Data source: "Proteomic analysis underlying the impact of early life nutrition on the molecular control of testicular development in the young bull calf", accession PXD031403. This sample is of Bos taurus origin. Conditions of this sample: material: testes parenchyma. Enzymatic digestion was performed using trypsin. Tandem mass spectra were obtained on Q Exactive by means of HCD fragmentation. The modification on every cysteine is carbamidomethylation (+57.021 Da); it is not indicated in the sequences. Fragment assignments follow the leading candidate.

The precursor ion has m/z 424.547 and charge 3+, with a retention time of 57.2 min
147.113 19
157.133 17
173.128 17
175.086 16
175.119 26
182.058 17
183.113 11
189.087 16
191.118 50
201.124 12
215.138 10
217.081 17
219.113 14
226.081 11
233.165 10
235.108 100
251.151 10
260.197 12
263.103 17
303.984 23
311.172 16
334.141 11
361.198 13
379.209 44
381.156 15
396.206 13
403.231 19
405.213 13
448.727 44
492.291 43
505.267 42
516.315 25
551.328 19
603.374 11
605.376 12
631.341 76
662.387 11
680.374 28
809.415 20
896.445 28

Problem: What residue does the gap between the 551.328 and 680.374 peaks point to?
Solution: A difference of 129.046 is observed; it matches glutamate (E), residue mass 129.043.

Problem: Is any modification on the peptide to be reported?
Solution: No reportable modification.

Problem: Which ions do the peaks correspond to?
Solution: y1 +K 147.113 | y4 +TFR 551.328 | y5 +E 680.374 | y6 +E 809.415 | y6++ 405.213 | y7 +S 896.445 | y7++ 448.727 | y8++ +L 505.267 | b2 +DF 263.103 | y6-H2O++ 396.206 | a2 235.108

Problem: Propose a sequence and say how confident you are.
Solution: DFLSEETFRK
Probability correct: 0.99
Probable second peptide in the scan: AFDIIDR (2+), giving y1 175.119 | b2 219.113 | b3 334.141 | y3 403.231 | y4 516.315 | y5 631.341